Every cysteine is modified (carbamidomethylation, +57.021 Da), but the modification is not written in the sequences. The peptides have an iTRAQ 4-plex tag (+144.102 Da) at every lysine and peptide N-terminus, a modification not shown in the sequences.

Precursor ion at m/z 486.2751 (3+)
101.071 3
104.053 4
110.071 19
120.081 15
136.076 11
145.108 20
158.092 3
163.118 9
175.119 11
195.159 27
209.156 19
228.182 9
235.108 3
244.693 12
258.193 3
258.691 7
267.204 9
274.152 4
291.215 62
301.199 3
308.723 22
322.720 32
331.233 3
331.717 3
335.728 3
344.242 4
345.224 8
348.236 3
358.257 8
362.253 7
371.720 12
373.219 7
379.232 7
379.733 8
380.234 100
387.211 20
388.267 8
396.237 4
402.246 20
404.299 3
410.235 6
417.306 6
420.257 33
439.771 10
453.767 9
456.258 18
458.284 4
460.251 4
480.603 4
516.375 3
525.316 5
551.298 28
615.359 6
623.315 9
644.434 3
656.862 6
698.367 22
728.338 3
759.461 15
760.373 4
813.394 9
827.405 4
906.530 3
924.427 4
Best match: KVQDFMEK
Match probability: 99%
Competing matches: none close
Molecular formula: C57[13C]9H109N14[15N]3O17S | Calculated monoisotopic mass: 1455.8121 Da | Precursor error: -5.9 ppm | Explained intensity: 57% | Protein's organism: Mus musculus | Observed mass: 1455.803 Da | Order taken from the database: none
Peak labels: imm. Q = 101.071 | imm. M = 104.053 | imm. F = 120.081 | whole tag = 145.108 | b1++ = 209.156 | b2++ = 258.691 | y1 = 291.215 | b3++ = 322.720 | b4-NH3++ = 371.720 | b4++ = 380.234 | y2-H2O = 402.246 | b1 = 417.306 | y2 = 420.257 | b5++ = 453.767 | precursor-NH3+++ = 480.603 | b2 = 516.375 | y3 = 551.298 | b3 = 644.434 | y4 = 698.367 | b4 = 759.461 | y5 = 813.394 | b5 = 906.530 | y6-NH3 = 924.427

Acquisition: The biological source of the sample is Mus musculus. Sample conditions: material: sperm; itraq mix: Cmtm4 knockout and wild type. Proteolysis was carried out with trypsin. Acquisition was done on Q Exactive.